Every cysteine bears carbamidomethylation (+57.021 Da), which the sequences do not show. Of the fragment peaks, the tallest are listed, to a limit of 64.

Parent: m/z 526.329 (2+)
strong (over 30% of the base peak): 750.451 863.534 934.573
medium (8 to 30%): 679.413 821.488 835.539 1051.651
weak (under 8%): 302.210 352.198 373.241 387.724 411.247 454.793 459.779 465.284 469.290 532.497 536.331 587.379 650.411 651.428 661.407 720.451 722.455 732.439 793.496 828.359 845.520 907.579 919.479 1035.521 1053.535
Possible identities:
1. TLHIK[hydroxyisobutyryl]ALAV | very likely, 90%
Modifications: hydroxyisobutyrylation on K5
Molecular formula: C49H86N12O13
Share of listed intensity explained: 89%
Cleavages seen: 6 of 8
Cleavage: one end was not made by the enzyme
Residues the ladder does not order: T1-H3
Annotation: {"302.210": "y3", "352.198": "b3", "373.241": "y4", "465.284": "b4", "587.379": "y5", "661.407": "b5-H2O", "679.413": "b5", "722.455": "a6", "732.439": "b6-H2O", "750.451": "b6", "835.539": "a7", "845.520": "b7-H2O", "863.534": "b7", "934.573": "b8", "1051.651": "p"}

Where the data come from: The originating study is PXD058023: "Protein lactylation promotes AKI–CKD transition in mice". Sample organism: Mus musculus. Proteins were proteolysed with trypsin. Measured on timsTOF Pro. Processing: isotope clusters collapsed and converted to charge 1; other peaks left as measured.